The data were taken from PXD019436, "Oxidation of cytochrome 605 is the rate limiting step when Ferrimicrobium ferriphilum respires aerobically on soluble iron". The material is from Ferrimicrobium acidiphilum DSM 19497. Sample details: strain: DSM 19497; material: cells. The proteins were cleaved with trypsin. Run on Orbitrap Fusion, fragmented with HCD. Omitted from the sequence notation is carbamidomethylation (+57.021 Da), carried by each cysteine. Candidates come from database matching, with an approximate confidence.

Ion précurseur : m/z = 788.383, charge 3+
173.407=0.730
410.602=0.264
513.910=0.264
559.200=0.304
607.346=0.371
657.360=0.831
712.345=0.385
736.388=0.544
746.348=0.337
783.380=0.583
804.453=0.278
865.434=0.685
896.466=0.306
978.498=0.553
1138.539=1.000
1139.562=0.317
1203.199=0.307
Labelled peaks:
607.346 → y5
736.388 → y6
865.434 → y7
1138.539 → y9
712.345 → b6
783.380 → b7
896.466 → b8
Proposed peptides:
1. NPLQCVALGSGQCLEEFEALK [fairly confident, 90%]
PTMs: only the fixed ones
Intensity explained: 48%
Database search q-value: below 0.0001
Protein: Cell shape-determining protein MreB (mreB1, A0A0D8FY42)
Observed mass: 2362.127 Da